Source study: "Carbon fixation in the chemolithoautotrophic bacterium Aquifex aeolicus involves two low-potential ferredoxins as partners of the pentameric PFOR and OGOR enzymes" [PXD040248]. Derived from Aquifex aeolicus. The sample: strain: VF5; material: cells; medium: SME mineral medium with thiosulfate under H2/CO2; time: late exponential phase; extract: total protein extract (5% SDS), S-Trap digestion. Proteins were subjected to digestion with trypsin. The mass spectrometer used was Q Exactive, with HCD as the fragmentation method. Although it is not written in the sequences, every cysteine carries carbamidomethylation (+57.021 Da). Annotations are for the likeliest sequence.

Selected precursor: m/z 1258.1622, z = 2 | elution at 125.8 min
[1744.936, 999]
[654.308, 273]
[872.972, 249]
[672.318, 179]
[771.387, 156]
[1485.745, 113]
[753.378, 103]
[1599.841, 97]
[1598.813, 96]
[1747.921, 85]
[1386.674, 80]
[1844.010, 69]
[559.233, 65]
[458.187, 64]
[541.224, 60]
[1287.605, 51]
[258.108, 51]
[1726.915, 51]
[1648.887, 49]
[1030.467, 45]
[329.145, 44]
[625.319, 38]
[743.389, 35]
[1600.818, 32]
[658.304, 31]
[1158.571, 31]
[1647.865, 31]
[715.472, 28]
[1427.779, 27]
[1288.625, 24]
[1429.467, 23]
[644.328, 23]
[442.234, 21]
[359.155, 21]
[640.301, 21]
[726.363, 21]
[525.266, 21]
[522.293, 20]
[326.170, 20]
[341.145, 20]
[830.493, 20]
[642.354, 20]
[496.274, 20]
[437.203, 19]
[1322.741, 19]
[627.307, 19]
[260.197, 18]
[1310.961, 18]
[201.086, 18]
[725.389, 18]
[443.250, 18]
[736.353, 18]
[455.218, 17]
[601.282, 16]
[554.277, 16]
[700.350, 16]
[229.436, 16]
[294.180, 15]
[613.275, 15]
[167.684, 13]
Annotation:
201.086,b2
258.108,internal-EQ
260.197,y2
294.180,internal-VPP
326.170,internal-PVE
329.145,b3
341.145,internal-QET-H2O
359.155,internal-QET
443.250,internal-ETLV
458.187,b4
522.293,internal-PPVEV
541.224,b5-H2O
559.233,b5
644.328,a6
654.308,b6-H2O
672.318,b6
715.472,y6
743.389,a7
753.378,b7-H2O
771.387,b7
830.493,y7
872.972,y15++
1647.865,y14
1726.915,y15-H2O
1744.936,y15
1844.010,y16
Rank 1: AEQETLVPPVEVYETDKEVVIK, probability 0.99
Intensity explained: 69%; Backbone bonds with an ion: 10 of 21; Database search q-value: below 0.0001; Protein match: Small heat shock protein (Class I) (hspC, O67316); Protein positions: 34-55; Organism: Aquifex aeolicus; Neutral mass: 2514.310 Da; Stretches of unproven order: A1-E2, P9-T15, K17-V20, I21-K22